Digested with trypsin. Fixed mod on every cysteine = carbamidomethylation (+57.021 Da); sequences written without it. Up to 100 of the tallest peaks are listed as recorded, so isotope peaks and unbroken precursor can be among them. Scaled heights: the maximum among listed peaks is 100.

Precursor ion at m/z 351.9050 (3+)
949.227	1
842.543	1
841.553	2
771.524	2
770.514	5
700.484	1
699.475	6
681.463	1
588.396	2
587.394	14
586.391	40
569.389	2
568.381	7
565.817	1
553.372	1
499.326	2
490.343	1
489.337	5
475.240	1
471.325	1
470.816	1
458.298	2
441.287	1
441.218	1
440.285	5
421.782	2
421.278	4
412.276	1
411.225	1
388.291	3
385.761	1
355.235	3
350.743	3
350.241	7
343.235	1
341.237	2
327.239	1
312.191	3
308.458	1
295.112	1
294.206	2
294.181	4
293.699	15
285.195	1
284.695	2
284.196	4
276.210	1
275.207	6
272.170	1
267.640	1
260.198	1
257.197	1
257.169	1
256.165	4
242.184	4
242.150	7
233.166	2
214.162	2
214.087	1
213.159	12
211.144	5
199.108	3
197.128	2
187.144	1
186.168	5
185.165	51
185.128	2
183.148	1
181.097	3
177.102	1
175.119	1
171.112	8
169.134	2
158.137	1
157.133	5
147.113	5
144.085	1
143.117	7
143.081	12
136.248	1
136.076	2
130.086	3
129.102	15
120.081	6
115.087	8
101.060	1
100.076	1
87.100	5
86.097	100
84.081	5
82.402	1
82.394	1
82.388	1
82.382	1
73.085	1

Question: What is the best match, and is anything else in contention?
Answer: LVAALPTIKK
Confidence: secure

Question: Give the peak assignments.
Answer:
86.10 → imm(L/I)
185.17 → a2
586.39 → y5
129.10 → y1-H2O
293.70 → y5++
587.39 → y5 isotope
143.08 → internal AA
213.16 → b2
115.09 → internal AA-CO
171.11 → internal VA
568.38 → y5-H2O
143.12 → internal VA-CO
350.24 → y6++
242.15 → internal VAA
275.21 → y2
699.48 → y6
147.11 → y1
211.14 → internal LP
84.08 → imm(K-NH3)
489.34 → y4
87.10 → imm(L/I) isotope
157.13 → internal AL-CO
770.51 → y7
440.29 → internal PTIK
186.17 → a2 isotope
256.17 → internal AAL
421.28 → y8++
284.20 → b3
242.18 → internal IK
294.18 → internal LPT-H2O
312.19 → internal LPT
199.11 → internal PT
181.10 → internal PT-H2O
130.09 → y1-NH3
388.29 → y3
355.24 → b4
350.74 → y6++ isotope
588.40 → y5 2nd isotope
421.78 → y8++ isotope
185.13 → internal AL
569.39 → y5-H2O isotope
341.24 → y6-H2O++
771.52 → y7 isotope
841.55 → y8
214.16 → b2 isotope
257.20 → y2-H2O
700.48 → y6 isotope
490.34 → y4 isotope
681.46 → y6-H2O
385.76 → y7++
471.33 → y4-H2O
257.17 → internal AAL isotope
144.09 → internal AA isotope
276.21 → y2 isotope
470.82 → y9++
158.14 → internal AL-CO isotope
327.24 → a4
441.29 → internal PTIK isotope
183.15 → internal LP-CO
343.24 → internal TIK
412.28 → y8-H2O++

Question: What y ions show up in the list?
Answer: y1, y2, y3, y4, y5, y6, y7, y8 and y9.

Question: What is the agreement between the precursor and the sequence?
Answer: Referenced to the computed m/z of 351.9059, the error is -2.5 ppm.

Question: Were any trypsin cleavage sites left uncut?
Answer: Uncut after K9; total 1.